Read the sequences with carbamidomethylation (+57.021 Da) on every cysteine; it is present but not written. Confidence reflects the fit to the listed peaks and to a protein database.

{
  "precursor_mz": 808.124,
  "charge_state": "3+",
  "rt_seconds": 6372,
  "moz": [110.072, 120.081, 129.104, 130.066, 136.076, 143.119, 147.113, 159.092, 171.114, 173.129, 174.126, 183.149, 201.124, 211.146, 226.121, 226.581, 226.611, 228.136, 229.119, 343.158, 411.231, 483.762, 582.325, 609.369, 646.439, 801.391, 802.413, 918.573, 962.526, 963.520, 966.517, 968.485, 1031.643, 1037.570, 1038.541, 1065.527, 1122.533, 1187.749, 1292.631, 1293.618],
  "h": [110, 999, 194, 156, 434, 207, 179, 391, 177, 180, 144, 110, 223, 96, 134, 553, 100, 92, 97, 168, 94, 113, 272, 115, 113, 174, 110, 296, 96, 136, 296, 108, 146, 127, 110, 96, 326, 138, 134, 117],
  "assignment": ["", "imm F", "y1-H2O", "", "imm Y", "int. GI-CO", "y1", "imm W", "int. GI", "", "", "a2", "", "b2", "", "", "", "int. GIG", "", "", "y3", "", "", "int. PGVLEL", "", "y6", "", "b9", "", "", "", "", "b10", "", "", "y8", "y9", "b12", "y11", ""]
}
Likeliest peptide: LPLVPGVLELVGIGYTGWFTYK, fairly confident, 90%
Modified residues: none | Molecular formula: C120H180N24O29 | Share of listed intensity explained: 56% | Source protein: Protein CURVATURE THYLAKOID 1B, chloroplastic (CURT1B, Q8LCA1) | Position in protein: 127-148 | Organism: Arabidopsis thaliana | Measured neutral mass: 2421.350 Da | Order not shown by the fragments: L1-P2, L3-E9, Y15-T16, G17-F19, T20-Y21

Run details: Derived from Arabidopsis thaliana. Sample details: strain: Col-0; genotype: wild type; treatment: 15N metabolic labelling. The peptides result from digestion with trypsin. Instrument: Orbitrap Exploris 240; fragmentation: HCD.